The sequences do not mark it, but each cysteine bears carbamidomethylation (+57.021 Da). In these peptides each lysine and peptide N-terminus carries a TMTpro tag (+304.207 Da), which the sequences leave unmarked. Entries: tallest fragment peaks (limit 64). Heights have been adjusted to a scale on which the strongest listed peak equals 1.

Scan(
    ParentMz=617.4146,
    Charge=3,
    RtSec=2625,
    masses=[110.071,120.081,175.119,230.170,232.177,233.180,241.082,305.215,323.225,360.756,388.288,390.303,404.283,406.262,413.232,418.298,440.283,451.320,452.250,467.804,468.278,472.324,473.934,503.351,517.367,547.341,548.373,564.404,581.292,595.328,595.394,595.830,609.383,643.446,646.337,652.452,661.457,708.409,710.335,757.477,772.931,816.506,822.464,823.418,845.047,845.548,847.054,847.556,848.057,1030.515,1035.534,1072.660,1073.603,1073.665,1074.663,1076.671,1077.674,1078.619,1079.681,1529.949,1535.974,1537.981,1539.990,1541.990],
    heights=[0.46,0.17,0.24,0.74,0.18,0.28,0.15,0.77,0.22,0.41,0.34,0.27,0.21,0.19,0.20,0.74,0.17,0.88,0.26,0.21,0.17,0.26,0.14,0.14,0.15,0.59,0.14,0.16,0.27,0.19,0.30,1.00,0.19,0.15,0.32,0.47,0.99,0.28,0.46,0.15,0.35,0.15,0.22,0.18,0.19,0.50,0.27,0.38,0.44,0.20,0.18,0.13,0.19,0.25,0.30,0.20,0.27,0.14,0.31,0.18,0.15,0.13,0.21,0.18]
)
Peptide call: LEPLKPLK
Conf.: 0.99
Lower-ranked matches: none in contention
Precursor error: -0.1 ppm
Cleavages seen: 6 of 7
Protein: Proline-rich protein 12 (Prr12, E9PYL2)
Species: Mus musculus
Residues the ladder does not order: P3-L4
Assigned peaks: 305.215 is whole tag, 390.303 is a1, 418.298 is b1, 451.320 is y1, 547.341 is b2, 564.404 is y2, 595.394 is b5++, 643.446 is y3-H2O, 652.452 is y6++, 661.457 is y3, 757.477 is b4

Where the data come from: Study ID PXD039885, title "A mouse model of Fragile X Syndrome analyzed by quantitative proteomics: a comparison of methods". Sample source (organism): Mus musculus. Experimental condition: material: cerebellum; tmt mix: wild type and Fmr1 knockout. Digest: trypsin. Spectra were recorded on Orbitrap Eclipse using HCD fragmentation.